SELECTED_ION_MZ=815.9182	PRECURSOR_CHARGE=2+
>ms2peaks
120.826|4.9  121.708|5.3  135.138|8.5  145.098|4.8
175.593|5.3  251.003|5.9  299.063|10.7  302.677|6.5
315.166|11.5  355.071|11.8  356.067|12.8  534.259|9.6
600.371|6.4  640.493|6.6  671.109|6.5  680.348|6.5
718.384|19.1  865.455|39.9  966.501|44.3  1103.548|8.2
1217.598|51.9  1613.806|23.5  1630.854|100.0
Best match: LSNVNHTFAITSGNR [confident, 99%]
Mods: none; Chemical formula: C69H111N23O23; Calculated monoisotopic mass: 1629.8223 Da; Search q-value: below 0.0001; Protein: Putative glucosamine-1-phosphate N-acetyltransferase (NVIE_006810, A0A060HMT9); Position in protein: 93-107; Observed mass: 1629.822 Da
Peak identities: 534.259: y5; 718.384: y7 +AI; 865.455: y8 +F; 966.501: y9 +T; 1103.548: y10 +H; 1217.598: y11 +N; 315.166: b3 +LSN

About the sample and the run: Sample from Nitrososphaera viennensis EN76. Conditions of this sample: strain: EN76; material: cells; treatment: copper limitation (TETA chelator); time: 13 days; extract: TRIzol protein extract. Protein digestion was performed with trypsin. The data come from Q Exactive Plus. Peaks come from MaxQuant's processed lists, in which most multiply charged fragments are given as 1+.